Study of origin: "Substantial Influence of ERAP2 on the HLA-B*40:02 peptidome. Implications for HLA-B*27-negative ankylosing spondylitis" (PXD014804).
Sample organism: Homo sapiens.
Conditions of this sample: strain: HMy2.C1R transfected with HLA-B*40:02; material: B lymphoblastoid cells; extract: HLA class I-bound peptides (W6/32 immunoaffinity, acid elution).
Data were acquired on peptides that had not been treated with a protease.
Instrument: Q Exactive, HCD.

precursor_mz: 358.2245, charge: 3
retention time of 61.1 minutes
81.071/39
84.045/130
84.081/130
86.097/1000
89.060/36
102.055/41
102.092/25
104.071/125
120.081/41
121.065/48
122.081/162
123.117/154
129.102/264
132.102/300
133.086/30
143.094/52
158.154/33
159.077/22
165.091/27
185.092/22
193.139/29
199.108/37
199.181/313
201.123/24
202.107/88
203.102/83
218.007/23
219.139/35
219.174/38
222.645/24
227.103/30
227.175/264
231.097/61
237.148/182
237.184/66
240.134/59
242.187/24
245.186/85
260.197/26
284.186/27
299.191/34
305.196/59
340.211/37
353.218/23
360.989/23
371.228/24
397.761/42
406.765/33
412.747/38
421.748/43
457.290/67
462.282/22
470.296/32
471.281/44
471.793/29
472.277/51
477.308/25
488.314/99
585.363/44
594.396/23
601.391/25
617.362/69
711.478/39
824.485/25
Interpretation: TEKLLKEVL
Confidence in the match: near certain, 99%
Competing matches: none
Mods: none
Molecular formula: C49H89N11O15
Calculated monoisotopic mass: 1071.6540 Da
Matched intensity: 43%
Cleavages seen: 5 of 8
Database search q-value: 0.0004
Protein's organism: Homo sapiens
Neutral mass: 1071.652 Da
Residues whose order the peaks leave open: T1-E2, K3-L4, K6-E7
Peak identities:
immonium E-H2O	84.045
immonium K-NH3	84.081
immonium L/I	86.097
immonium E	102.055
y1	132.102
a2	203.102
b2	231.097
EKL-H2O internal	353.218
EKL internal	371.228
b7-H2O++	412.747
b7++	421.748
b8-H2O++	462.282
y4-H2O	470.296
b8++	471.281
b4	472.277
y8-H2O++	477.308
y4	488.314
b5	585.363
y5	601.391
b7-H2O	824.485